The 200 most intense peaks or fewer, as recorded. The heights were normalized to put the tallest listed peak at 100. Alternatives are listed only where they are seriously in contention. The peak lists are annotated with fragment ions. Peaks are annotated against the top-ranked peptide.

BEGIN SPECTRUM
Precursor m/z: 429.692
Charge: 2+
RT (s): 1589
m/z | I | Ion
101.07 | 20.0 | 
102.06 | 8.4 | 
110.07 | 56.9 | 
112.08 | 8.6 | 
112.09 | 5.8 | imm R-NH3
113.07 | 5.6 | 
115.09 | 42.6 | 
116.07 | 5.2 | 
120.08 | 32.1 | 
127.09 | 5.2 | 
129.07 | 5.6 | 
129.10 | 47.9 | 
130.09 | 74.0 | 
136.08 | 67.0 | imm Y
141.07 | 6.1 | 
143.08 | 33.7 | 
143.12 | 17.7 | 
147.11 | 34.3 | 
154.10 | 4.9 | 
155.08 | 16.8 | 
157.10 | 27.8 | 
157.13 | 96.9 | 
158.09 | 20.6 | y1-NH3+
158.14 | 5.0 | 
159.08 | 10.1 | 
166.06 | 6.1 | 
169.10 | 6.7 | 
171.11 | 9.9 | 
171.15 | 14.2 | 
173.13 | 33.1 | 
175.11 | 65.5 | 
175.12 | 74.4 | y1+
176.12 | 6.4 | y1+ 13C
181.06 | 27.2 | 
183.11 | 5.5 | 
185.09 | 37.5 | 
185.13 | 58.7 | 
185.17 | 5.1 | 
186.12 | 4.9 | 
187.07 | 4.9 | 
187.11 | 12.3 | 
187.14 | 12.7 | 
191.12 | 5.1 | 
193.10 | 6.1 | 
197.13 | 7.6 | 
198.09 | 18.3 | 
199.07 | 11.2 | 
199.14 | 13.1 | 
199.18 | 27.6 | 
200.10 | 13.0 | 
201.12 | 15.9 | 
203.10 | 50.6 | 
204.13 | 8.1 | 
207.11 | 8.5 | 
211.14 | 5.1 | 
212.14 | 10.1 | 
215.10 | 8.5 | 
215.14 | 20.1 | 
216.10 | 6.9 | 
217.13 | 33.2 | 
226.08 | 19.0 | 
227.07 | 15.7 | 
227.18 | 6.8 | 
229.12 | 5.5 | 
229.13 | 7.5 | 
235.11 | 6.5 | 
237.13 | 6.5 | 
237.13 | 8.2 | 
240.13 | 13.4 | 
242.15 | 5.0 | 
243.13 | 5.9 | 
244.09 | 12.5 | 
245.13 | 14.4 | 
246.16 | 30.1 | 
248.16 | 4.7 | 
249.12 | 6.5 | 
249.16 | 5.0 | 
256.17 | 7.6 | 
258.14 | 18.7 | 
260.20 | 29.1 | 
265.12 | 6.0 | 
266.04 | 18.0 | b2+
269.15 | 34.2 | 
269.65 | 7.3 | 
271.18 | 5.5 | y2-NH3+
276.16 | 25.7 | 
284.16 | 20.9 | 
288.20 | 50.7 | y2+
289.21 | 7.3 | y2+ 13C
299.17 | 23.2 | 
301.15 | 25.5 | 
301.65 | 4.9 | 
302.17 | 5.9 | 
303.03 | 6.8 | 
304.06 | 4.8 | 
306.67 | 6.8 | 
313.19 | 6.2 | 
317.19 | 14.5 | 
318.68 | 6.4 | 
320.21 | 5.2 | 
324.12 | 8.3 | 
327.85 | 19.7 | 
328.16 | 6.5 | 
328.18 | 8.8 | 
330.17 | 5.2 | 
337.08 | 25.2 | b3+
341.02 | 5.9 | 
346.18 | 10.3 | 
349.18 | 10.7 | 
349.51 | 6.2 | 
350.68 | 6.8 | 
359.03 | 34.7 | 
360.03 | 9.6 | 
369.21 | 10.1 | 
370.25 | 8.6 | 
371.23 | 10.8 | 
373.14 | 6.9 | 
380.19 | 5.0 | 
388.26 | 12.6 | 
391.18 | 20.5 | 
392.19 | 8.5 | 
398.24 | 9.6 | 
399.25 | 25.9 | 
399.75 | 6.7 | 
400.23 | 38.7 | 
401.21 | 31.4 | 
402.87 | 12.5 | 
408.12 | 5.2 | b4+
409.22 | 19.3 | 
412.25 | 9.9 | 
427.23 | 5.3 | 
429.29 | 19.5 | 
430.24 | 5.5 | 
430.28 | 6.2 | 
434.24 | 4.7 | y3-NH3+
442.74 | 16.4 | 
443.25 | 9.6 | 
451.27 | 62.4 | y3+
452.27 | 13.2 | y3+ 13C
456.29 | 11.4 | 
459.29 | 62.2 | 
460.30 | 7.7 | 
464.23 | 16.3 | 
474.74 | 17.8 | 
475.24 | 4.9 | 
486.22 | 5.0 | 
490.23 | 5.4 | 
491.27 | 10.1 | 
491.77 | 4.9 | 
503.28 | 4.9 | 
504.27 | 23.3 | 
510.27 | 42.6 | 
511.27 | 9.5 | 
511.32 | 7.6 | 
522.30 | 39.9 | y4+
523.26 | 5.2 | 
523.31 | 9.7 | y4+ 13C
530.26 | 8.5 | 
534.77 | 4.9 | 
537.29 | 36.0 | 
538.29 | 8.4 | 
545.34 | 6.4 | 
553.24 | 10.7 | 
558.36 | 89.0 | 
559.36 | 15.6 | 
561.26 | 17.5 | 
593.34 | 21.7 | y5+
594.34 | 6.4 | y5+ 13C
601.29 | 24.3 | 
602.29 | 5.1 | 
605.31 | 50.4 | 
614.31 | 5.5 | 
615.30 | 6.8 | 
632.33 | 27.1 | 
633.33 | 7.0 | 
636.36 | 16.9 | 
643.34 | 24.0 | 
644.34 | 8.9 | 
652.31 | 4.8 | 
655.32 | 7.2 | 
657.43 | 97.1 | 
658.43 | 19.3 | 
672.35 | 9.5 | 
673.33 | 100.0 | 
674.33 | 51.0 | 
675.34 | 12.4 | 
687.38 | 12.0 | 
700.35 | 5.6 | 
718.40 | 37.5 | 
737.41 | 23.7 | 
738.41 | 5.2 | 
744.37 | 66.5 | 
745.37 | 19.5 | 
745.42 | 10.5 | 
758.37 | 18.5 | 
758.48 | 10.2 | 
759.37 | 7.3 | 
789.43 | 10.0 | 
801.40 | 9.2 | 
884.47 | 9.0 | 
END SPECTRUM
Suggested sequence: NC(triox)AAYLR
How sure: 0.40

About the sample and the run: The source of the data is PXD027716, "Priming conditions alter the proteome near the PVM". Origin (species): Mus musculus. For digestion, trypsin was used. These are HCD spectra acquired on Q Exactive HF.